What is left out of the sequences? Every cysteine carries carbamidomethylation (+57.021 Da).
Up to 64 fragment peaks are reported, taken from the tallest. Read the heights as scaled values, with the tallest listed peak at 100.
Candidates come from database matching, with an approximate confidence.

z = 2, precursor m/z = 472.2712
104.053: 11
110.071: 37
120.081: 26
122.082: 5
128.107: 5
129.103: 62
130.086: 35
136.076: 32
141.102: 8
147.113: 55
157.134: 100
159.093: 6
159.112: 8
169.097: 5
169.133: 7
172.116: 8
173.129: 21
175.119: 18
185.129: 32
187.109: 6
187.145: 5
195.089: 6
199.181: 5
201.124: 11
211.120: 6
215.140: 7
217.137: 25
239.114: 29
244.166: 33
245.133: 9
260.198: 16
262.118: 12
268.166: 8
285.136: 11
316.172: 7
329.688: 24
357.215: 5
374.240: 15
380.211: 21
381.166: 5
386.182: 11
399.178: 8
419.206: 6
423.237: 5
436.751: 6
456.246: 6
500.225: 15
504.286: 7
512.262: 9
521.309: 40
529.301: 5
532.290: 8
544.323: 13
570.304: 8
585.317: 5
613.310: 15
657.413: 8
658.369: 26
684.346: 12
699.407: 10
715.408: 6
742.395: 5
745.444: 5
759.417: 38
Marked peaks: 157.134: a(2), 129.103: y(1)-H2O, 147.113: y(1), 521.309: y(4), 759.417: y(6), 110.071: imm. H, 130.086: y(1)-NH3, 185.129: b(2), 239.114: TH internal, 658.369: y(5), 120.081: imm. F, 329.688: y(5)(2+), 380.211: y(6)(2+), 260.198: y(2), 500.225: THFN internal, 374.240: y(3), 262.118: FN internal, 684.346: b(6), 386.182: THF internal, 285.136: HF internal, 512.262: HFNL internal, 399.178: HFN internal, 268.166: b(3)-H2O, 570.304: b(5), 504.286: y(4)-NH3, 215.140: LT internal, 436.751: y(7)(2+), 211.120: TH-CO internal, 187.145: LT-CO internal, 423.237: b(4), 742.395: y(6)-NH3, 357.215: y(3)-NH3
Candidates, best first: {"ALTHFNLK": "99%"}
Chemical formula: C44H70N12O11
Calculated monoisotopic mass: 942.5287 Da
Intensity explained: 68%
Observed mass: 942.528 Da

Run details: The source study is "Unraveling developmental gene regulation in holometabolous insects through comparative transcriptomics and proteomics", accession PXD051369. The sample was obtained from Bombyx mori. Recorded for this sample: material: whole animal; time: egg, freshly laid (white); stage: egg. The digesting enzyme was trypsin. Recorded with HCD fragmentation (instrument: Orbitrap Exploris 480).